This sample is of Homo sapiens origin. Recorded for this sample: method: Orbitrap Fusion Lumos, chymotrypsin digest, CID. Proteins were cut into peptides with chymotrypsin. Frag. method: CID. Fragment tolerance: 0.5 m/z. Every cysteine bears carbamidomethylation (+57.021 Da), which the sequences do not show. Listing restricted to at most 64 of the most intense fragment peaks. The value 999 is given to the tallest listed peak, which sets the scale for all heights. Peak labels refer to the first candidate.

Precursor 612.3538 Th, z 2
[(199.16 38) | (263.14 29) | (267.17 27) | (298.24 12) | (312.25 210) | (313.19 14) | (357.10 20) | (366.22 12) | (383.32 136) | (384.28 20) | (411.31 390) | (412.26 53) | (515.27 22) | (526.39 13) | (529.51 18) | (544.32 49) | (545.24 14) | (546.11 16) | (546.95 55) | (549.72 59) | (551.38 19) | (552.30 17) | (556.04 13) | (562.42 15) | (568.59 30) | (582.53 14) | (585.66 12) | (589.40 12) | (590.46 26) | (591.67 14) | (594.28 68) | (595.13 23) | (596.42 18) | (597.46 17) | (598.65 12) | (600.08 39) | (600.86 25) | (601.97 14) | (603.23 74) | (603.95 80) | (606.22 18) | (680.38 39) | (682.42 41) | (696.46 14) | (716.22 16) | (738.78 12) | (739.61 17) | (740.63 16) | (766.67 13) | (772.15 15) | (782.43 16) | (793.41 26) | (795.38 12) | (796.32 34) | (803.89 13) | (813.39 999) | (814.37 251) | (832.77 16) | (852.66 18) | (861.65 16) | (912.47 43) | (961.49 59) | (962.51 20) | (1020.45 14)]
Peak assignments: b2 = 199.16; b3 = 312.25; a4 = 383.32; b4 = 411.31; b4 isotope = 412.26; y5 = 544.32; y5 isotope = 545.24; b7 = 680.38; b8 = 793.41; y8-NH3 = 796.32; y8 = 813.39; y8 isotope = 814.37; y9 = 912.47
Interpretation: VVLVPGDLGNQL - 0.99
Modified residues: none
Monoisotopic mass: 1222.6921 Da
Error: +0.7 ppm
Matched intensity: 65%
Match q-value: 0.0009
Protein: Lysosomal phospholipase A and acyltransferase (PLA2G15, Q8NCC3)
Location: 40-51
Organism: Homo sapiens
Neutral mass: 1222.693 Da
Peptide ends: one end was not made by the enzyme
Order not fixed by the main ion series: P5-D7, G9-L12